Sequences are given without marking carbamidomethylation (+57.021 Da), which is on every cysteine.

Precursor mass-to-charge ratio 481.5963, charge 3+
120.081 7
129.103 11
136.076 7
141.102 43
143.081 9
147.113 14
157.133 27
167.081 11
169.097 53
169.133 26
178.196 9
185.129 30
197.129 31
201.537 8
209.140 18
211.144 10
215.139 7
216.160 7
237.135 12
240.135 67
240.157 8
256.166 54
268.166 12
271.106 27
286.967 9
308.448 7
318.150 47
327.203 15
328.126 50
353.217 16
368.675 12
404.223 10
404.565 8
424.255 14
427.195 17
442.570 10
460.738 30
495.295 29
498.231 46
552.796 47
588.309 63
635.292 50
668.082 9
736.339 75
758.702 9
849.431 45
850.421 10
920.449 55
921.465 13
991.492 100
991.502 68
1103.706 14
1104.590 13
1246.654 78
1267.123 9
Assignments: 991.492 y10; 1246.654 y13; 736.339 y7; 240.135 int(PAA); 588.309 y12(2+); 920.449 y9; 256.166 int(AAL); 169.097 int(PA); 635.292 y6; 328.126 y3; 318.150 y6(2+); 552.796 y11(2+); 498.231 y5; 849.431 y8; 141.102 int(PA-28); 197.129 b2; 185.129 int(AL); 460.738 y9(2+); 495.295 int(PAALAA); 271.106 y2; 157.133 int(AL-28); 169.133 a2; 427.195 y4; 353.217 int(PAAL); 327.203 int(AALA); 424.255 int(PAALA); 1104.590 y11; 368.675 y7(2+); 268.166 b3; 143.081 int(AA); 215.139 int(LT)
Possible identities:
  VPAALAALTHAVGHD, 0.99
Theoretical neutral mass: 1441.7678 Da
Mass error: -0.5 ppm
Intensity explained: 80%
Backbone bonds with an ion: 12 of 14
Source protein: Hypoxia up-regulated protein 1 (LOC113508064, A0A7E5X2D5)
Location: 380-394
Specificity: one end was not made by the enzyme
Residues whose order the peaks leave open: V1-P2, H14-D15

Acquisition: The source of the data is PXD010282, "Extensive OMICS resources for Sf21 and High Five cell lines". The study covers Spodoptera frugiperda and Trichoplusia ni. The sample was digested using trypsin. Where isotope peaks gave a fragment's charge, it was converted to its singly charged m/z.